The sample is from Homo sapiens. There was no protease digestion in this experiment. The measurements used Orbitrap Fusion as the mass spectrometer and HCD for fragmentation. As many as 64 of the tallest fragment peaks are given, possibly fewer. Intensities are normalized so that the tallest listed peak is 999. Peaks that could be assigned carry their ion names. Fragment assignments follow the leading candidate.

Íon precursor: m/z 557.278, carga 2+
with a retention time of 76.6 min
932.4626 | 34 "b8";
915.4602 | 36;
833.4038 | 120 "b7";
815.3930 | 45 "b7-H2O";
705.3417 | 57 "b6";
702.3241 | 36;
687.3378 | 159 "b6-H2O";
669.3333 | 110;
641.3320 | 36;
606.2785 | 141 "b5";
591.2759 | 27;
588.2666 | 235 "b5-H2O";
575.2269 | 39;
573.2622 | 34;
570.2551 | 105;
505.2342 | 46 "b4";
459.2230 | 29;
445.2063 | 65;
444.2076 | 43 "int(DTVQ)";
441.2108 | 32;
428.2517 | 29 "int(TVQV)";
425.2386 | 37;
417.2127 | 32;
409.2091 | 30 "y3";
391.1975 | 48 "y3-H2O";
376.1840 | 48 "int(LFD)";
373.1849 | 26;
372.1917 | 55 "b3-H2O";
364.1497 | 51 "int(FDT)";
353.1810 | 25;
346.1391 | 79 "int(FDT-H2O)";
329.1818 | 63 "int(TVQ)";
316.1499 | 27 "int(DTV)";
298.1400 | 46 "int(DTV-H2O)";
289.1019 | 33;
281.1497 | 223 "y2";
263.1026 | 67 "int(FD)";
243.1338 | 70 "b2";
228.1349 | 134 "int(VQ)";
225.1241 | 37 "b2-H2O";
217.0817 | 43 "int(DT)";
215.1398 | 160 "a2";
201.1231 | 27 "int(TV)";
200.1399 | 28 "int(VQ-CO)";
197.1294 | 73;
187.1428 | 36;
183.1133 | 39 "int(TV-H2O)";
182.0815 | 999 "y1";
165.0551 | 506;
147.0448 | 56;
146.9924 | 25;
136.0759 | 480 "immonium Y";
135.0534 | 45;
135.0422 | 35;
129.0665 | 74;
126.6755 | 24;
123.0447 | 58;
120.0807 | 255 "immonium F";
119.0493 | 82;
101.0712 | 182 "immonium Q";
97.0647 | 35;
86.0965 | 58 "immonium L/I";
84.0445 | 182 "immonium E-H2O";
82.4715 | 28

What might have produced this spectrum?
ELFDTVQVY
Confidence: very strong

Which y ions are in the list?
y1, y2 and y3.